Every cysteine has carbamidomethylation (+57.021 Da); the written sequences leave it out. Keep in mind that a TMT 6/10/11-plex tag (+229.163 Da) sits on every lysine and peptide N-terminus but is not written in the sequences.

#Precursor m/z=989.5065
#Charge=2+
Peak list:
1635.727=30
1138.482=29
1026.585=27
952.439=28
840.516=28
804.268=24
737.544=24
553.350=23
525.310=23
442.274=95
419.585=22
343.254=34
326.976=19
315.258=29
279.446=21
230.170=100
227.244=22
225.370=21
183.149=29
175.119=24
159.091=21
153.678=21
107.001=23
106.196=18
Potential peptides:
1) LYCNGDGEWLVPIGR (90%)
Modifications: only the fixed ones
Molecular formula: C86[13C]4H137N22[15N]O25S
Precursor error: +0.2 ppm
Matched intensity: 60%
From protein: Ephrin type-B receptor 2 (EPHB2, P29323)
Protein positions: 239-253
Protein's organism: Homo sapiens
Order taken from the database: Y2-D6, G7-E8, W9-V11, P12-G14
Ions assigned: 159.091 = imm(W) | 175.119 = y1 | 230.170 = intact tag | 315.258 = a1 | 343.254 = b1 | 442.274 = y4 | 840.516 = y7 | 952.439 = b6 | 1026.585 = y9 | 1138.482 = b8 | 1635.727 = y14

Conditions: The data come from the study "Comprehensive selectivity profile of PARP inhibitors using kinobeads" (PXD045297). The sample was obtained from Homo sapiens. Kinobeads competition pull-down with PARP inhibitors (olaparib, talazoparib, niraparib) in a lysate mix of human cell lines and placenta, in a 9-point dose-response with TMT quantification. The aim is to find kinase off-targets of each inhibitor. Sample conditions: material: lysate mix of HEK293, K-562, HepG2 cells and placenta; method: kinobeads pull-down, TMT labelled. The protein sample was treated with trypsin for digestion.